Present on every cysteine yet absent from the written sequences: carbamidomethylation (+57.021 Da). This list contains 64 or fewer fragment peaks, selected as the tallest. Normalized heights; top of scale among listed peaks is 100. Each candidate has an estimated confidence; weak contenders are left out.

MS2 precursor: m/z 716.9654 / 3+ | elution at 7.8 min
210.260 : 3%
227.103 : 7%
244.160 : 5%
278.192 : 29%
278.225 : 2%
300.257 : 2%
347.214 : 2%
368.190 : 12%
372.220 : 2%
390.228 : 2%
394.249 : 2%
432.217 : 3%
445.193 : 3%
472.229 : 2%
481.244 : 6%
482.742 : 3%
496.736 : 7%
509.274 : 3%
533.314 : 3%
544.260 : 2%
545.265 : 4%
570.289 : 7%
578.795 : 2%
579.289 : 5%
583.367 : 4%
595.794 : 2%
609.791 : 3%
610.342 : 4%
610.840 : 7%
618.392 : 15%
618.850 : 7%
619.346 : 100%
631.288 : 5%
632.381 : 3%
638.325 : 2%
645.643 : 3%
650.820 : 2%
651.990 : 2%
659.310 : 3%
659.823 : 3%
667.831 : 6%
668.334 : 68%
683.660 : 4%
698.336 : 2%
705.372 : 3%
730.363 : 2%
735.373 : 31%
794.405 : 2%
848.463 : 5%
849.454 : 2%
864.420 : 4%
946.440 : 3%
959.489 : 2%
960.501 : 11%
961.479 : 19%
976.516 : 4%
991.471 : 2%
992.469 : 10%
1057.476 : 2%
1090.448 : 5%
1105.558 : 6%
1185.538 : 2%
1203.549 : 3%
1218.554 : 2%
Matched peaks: 278.225: b_2-NH3+; 368.190: y_6++; 394.249: y_3+; 472.229: y_8-H2O++; 481.244: y_8++; 509.274: y_4+; 638.325: y_5+; 735.373: y_6+; 794.405: b_7-H3PO4+; 864.420: y_7+; 961.479: y_8+; 1090.448: b_9-H3PO4+
Peptide candidates: {"R[Label:13C(6)]K[Label:2H(4)]AEDS[Phospho]DS[Phospho]EPEPEDNVR[Label:13C(6)]": "probable, 90%"}
Mods: a heavy SILAC label on R1, a SILAC label on K2, phosphorylation on S6, phosphorylation on S8 and a heavy SILAC label on R17
Chemical formula: C66[13C]12H123[2H]4N25O41P2
Calculated mass: 2147.8750 Da
Precursor mass error: -0.3 ppm
Protein: 5'-3' exoribonuclease 2 (XRN2, Q9H0D6)
Protein positions: 494-510
Protein's organism: Homo sapiens
Measured neutral mass: 2147.874 Da

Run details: The specimen is from Homo sapiens. Experimental condition: strain: Jurkat (CD22BBz CAR clone) co-incubated with NALM6; material: cells; time: 15 min co-incubation; extract: phosphopeptides (TiO2 and Fe-NTA enrichment); fraction: high pH fraction 5. The protease used was trypsin. Note that the data were acquired on Q Exactive HF-X with HCD fragmentation.